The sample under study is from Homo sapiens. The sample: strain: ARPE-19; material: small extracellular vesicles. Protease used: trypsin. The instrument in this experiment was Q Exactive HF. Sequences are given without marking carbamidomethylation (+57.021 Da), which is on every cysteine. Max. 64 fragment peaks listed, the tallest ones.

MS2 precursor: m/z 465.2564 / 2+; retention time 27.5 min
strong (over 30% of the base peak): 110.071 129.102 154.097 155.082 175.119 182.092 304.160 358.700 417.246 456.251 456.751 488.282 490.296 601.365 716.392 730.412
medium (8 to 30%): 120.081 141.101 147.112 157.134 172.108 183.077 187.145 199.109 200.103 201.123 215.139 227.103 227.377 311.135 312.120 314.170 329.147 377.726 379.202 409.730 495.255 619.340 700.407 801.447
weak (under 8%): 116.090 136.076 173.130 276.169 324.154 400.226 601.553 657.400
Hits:
- QAELAIER 0.99
PTMs: none
Chemical formula: C39H68N12O14
Calculated mass: 928.4978 Da
Precursor mass error: +0.5 ppm
Share of listed intensity explained: 51%
Bonds covered: 7 of 7
Species: Homo sapiens
Observed mass: 928.498 Da
Identified fragments: 175.12 (y1); 304.16 (y2); 417.25 (y3); 488.28 (y4); 601.37 (y5); 730.41 (y6); 801.45 (y7); 200.10 (b2); 329.15 (b3); 182.09 (b2-H2O); 183.08 (b2-NH3); 311.14 (b3-H2O); 312.12 (b3-NH3); 495.26 (b5-H2O); 172.11 (a2); 456.25 (p-H2O++); 314.17 (internal-AEL); 456.75 (p-H2O++ isotope)